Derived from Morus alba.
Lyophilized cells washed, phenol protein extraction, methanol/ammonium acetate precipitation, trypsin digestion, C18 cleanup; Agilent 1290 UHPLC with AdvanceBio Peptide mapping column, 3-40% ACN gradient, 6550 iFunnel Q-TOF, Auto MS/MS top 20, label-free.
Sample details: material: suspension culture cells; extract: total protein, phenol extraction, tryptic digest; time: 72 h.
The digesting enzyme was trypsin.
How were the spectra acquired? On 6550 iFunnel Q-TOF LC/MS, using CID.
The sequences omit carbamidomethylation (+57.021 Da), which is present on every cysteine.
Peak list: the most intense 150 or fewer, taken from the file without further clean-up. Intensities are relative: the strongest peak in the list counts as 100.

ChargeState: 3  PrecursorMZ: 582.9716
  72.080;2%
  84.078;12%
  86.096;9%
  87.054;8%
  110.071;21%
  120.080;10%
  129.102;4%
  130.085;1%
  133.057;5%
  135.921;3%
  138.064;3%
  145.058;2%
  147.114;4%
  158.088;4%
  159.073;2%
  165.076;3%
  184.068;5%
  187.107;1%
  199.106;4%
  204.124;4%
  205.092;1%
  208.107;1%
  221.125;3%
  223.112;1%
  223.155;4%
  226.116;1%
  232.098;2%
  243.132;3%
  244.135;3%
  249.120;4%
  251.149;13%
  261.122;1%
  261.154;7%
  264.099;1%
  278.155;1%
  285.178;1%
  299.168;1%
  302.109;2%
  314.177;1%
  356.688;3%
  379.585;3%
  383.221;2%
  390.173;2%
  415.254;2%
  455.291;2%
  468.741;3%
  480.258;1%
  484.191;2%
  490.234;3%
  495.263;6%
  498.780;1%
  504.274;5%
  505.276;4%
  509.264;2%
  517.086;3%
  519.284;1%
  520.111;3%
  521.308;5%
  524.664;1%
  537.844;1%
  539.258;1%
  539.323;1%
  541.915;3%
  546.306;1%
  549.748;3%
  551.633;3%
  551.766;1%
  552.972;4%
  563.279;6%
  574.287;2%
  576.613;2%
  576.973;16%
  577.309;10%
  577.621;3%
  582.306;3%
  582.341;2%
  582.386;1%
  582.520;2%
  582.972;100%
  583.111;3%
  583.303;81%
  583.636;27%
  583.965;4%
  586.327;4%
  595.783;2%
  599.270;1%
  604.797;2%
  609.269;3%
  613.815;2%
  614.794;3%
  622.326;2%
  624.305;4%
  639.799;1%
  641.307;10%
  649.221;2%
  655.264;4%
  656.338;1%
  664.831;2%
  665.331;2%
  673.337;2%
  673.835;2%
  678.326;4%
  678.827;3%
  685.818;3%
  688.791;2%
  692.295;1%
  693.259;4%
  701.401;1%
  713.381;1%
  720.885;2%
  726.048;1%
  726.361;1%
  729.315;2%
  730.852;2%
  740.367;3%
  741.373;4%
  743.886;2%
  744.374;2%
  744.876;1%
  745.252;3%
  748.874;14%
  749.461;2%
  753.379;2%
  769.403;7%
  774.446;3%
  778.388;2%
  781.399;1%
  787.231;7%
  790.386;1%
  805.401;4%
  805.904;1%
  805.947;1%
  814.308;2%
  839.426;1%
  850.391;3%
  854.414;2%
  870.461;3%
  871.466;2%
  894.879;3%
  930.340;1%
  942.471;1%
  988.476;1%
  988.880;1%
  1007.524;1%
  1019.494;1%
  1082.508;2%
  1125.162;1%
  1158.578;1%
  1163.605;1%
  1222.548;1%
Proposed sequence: HIEGFGVHTFTFLNK (99%)
Bonds covered: 9 of 14 | From protein: Catalase (A0A6G8IRL7) | Observed mass: 1745.893 Da
Matched peaks:
72.080  Imm-V
86.096  Imm-L/I
110.071  Imm-H
120.080  Imm-F
129.102  y1-H2O
130.085  y1-NH3
147.114  y1
223.155  a2
251.149  b2
261.154  y2
495.263  y8-H2O 2+
504.274  y8 2+
521.308  y4
563.279  b10 2+
576.973  precursor-H2O 3+
577.309  precursor-H2O 3+ M+1
582.972  precursor 3+
583.303  precursor 3+ M+1
583.636  precursor 3+ M+2
583.965  precursor 3+ M+3
604.797  b11-H2O 2+
641.307  b6
678.326  b12-H2O 2+
678.827  b12-H2O 2+ M+1
740.367  b7
743.886  b13 2+
748.874  y13 2+
870.461  y7
871.466  y7 M+1
1007.524  y8
1163.605  y10